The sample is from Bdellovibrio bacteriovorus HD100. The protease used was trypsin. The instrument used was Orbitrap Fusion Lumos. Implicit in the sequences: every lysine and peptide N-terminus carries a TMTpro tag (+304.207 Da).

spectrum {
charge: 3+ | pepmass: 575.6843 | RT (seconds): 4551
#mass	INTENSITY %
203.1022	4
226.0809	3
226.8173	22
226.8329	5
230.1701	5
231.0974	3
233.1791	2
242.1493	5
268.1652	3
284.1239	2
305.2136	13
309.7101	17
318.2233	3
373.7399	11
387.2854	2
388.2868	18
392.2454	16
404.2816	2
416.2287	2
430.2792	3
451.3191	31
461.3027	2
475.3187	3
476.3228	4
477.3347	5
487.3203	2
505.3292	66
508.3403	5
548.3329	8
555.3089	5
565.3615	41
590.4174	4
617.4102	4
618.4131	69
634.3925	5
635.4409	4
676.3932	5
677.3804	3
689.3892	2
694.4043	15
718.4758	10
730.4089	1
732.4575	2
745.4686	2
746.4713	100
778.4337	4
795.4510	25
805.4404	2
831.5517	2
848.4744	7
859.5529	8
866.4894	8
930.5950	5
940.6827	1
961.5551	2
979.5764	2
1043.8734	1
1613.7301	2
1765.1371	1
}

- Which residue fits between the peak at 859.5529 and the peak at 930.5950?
  The two peaks differ by 71.0421; this matches alanine (A), residue mass 71.0371.

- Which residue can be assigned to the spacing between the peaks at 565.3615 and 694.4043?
  Observed 129.0428, residue mass 129.0426, matched to glutamate (E).

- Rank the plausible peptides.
  1. SLLQIATENK | high, 99%

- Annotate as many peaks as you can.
  internal TE-CO (203.10), internal TE (231.10), internal LQ (242.15), whole tag (305.21), b1 (392.25), y1 (451.32), a2 (477.33), b2-H2O (487.32), b2 (505.33), y2-NH3 (548.33), y2 (565.36), a3 (590.42), b3 (618.41), y3-H2O (676.39), y3-NH3 (677.38), y3 (694.40), a4 (718.48), b4 (746.47), y4 (795.45), y5-H2O (848.47), b5 (859.55), y5 (866.49), b6 (930.60), y6-H2O (961.56), y6 (979.58)